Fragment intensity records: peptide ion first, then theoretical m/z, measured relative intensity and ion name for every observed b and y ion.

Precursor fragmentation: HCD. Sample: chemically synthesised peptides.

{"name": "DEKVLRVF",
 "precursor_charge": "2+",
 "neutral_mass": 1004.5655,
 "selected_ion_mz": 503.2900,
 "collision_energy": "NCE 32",
 "mz": [166.09,245.08,265.15,371.22,373.17,381.26,420.75,421.26,445.78,472.24],
 "intensity": [1000,366,267,447,136,727,55,988,78,438],
 "ann": ["y1","b2","y2","b6^2+","b3","y6^2+","b7^2+","y3","y7^2+","b4"]}

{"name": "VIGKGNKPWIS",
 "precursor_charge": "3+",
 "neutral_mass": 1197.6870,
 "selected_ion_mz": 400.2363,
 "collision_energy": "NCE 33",
 "mz": [106.05,213.16,219.13,465.26,493.77,502.27,550.32,630.36,801.43,986.54],
 "intensity": [1000,391,410,286,687,798,317,442,832,309],
 "ann": ["y1","b2","y2","y8^2+","y9^2+","y4","y10^2+","y5","y7","y9"]}

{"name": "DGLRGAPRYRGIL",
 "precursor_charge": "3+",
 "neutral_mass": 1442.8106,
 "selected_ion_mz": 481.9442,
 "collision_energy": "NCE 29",
 "mz": [132.10,173.06,245.19,285.65,286.14,412.23,437.77,442.24,501.80,570.30,600.32,621.37],
 "intensity": [1000,73,77,81,50,221,169,118,977,290,109,292],
 "ann": ["y1","b2","y2","b6^2+","b3","b8^2+","y7^2+","b4","y9^2+","b6","b11^2+","y5"]}

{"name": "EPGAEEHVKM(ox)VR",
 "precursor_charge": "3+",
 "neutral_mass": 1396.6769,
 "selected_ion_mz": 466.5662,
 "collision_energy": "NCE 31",
 "mz": [175.12,227.10,274.19,275.16,324.70,393.23,421.22,457.75,522.27,549.32,557.79,586.30,634.82,648.39,785.45,914.49,1043.53],
 "intensity": [38,4,18,14,22,197,42,163,404,130,105,1000,28,101,48,15,5],
 "ann": ["y1","b2","y2","y4^2+","y5^2+","y6^2+","y3","y7^2+","y8^2+","y4","y9^2+","y10^2+","y11^2+","y5","y6","y7","y8"]}

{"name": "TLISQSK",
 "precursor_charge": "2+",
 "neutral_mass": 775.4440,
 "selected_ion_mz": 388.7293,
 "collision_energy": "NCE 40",
 "mz": [147.11,215.14,225.12,234.14,362.20,449.24,562.32,675.40],
 "intensity": [391,306,12,1000,144,855,338,23],
 "ann": ["y1","b2","y4^2+","y2","y3","y4","y5","y6"]}

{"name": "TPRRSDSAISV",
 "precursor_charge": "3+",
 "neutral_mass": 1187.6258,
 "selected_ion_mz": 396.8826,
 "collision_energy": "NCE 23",
 "mz": [118.09,205.12,357.19,400.70,436.22,492.76,536.28],
 "intensity": [250,261,67,31,333,869,1000],
 "ann": ["y1","y2","b6^2+","b7^2+","b8^2+","b9^2+","b10^2+"]}

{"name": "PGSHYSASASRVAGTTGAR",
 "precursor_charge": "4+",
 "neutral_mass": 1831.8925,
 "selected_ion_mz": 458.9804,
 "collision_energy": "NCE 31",
 "mz": [155.08,175.12,190.09,246.16,271.62,303.18,315.14,350.66,379.17,404.23,488.27,523.79,531.27,551.26,560.28,562.29,567.30,579.29,602.82,633.33,646.34,664.82,715.34,727.87,732.40],
 "intensity": [30,100,87,22,149,71,273,61,483,81,133,226,110,24,51,58,797,307,700,76,1000,30,33,226,37],
 "ann": ["b2","y1","b4^2+","y2","b5^2+","y3","b6^2+","b7^2+","b4","y4","y10^2+","y11^2+","y16^3+","b11^2+","y17^3+","y6","y12^2+","y18^3+","y13^2+","y7","y14^2+","b14^2+","b15^2+","y15^2+","y8"]}

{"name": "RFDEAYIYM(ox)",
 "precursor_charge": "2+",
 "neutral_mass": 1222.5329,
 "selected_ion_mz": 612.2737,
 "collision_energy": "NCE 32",
 "mz": [166.05,304.18,310.15,329.12,391.68,419.20,442.20,548.25,605.26,619.28,782.35,895.43,1058.49],
 "intensity": [1000,9,4,820,4,107,31,88,5,211,824,644,168],
 "ann": ["y1","b2","b5^2+","y2","b6^2+","b3","y3","b4","y4","b5","b6","b7","b8"]}

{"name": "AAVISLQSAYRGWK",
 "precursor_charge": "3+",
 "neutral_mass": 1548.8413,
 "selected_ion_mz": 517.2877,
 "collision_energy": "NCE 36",
 "mz": [143.08,147.11,242.15,333.19,355.23,390.21,390.71,434.23,442.27,498.26,546.31,554.80,598.31,654.86,704.39,709.38,780.42,867.45,995.51,1108.59,1195.62,1308.71],
 "intensity": [345,122,396,25,10,60,7,42,9,170,67,177,529,188,31,179,246,1000,540,117,271,13],
 "ann": ["b2","y1","b3","y2","b4","y3","y6^2+","y7^2+","b5","y8^2+","y4","y9^2+","y10^2+","y11^2+","y12^2+","y5","y6","y7","y8","y9","y10","y11"]}

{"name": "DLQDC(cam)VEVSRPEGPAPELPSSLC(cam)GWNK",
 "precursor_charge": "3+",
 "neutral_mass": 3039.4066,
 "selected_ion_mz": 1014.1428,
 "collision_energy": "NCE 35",
 "mz": [147.11,229.12,261.16,357.18,472.20,504.26,524.75,632.23,664.29,777.37,864.40,951.44,1041.51,1048.49,1155.56,1202.55,1387.67],
 "intensity": [157,344,335,139,146,219,117,137,215,135,176,189,227,1000,207,153,207],
 "ann": ["y1","b2","y2","b3","b4","y4","y9^2+","b5","y5","y6","y7","y8","y19^2+","y9","y21^2+","b10","y12"]}

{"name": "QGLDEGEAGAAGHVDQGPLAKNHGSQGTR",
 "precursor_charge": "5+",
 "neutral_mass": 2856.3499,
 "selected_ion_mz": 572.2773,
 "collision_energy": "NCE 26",
 "mz": [175.12,186.09,286.14,299.17,303.15,333.19,371.68,414.20,422.56,428.70,441.57,461.25,484.26,492.75,522.60,528.27,543.24,548.28,555.62,584.81,600.26,601.31,605.30,620.31,633.34,643.99,661.85,667.67,686.68,710.36,725.88,729.30,742.36,753.37,772.38,783.39,796.85,800.34,815.39,832.93,853.74,856.40,857.36],
 "intensity": [12,34,20,48,16,17,16,37,68,10,46,16,53,33,16,83,50,32,31,64,74,86,51,219,130,415,76,308,1000,676,30,138,22,37,139,54,25,14,21,38,29,14,45],
 "ann": ["y1","b2","y8^3+","b3","y6^2+","y3","y7^2+","b4","y12^3+","y8^2+","y13^3+","y4","y14^3+","y9^2+","y15^3+","y10^2+","b5","y5","y16^3+","y11^2+","b6","y17^3+","y6","y18^3+","y12^2+","y19^3+","y13^2+","y20^3+","y21^3+","y22^3+","y14^2+","b7","y7","y23^3+","y24^3+","y15^2+","b17^2+","b8","y25^3+","y16^2+","y26^3+","y8","b9"]}

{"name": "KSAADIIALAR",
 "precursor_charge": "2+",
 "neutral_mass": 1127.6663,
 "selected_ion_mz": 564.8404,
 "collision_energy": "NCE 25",
 "mz": [175.12,216.13,246.16,287.17,358.21,359.24,430.28,473.24,543.36,586.32,656.45,699.40,770.44,771.47,842.51,883.52,913.55,954.56,1000.58],
 "intensity": [80,149,44,41,85,42,133,200,195,89,275,72,32,226,174,49,357,55,1000],
 "ann": ["y1","b2","y2","b3","b4","y3","y4","b5","y5","b6","y6","b7","b8","y7","y8","b9","y9","b10","y10"]}